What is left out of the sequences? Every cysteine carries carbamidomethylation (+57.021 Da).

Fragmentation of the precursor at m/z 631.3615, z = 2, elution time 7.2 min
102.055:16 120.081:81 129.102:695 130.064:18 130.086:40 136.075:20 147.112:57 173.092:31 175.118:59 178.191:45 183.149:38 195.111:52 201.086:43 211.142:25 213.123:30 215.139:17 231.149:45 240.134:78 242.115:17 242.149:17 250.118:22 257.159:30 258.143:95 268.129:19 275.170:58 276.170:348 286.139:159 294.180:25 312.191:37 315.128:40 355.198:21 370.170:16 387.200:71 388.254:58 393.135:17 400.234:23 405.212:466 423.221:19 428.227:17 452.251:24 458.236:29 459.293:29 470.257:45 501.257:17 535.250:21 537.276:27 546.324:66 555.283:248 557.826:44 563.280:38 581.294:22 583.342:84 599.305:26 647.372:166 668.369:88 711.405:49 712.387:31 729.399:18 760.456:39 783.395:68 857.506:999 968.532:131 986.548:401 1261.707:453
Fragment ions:
- 147.112: y(1) +K
- 275.170: y(2) +Q
- 388.254: y(3) +L
- 459.293: y(4) +A
- 546.324: y(5) +S
- 647.372: y(6) +T
- 760.456: y(7) +I
- 857.506: y(8) +P
- 986.548: y(9) +E
- 557.826: y(10)^2+ +K
- 276.170: b(2) +FK
- 405.212: b(3) +E
- 129.102: y(1)-18
- 130.086: y(1)-17
- 257.159: y(2)-18
- 258.143: y(2)-17
- 968.532: y(9)-18
- 387.200: b(3)-18
- 1261.707: prec
- 183.149: internal-PI-28
- 211.142: internal-PI
- 215.139: internal-IT
- 242.149: internal-LQ
- 294.180: internal-PIT-18
- 312.191: internal-PIT
- 355.198: internal-KEP
- 470.257: internal-PITSA
- 583.342: internal-PITSAL
- 102.055: imm. E
- 120.081: imm. F
Proposed sequence: FKEPITSALQK (near certain, 99%)
Modifications: none
Molecular formula: C58H96N14O17

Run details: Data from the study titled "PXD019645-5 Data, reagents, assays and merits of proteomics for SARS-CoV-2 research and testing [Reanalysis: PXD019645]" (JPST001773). Proteolytic enzyme: trypsin. Run on Orbitrap Fusion Lumos.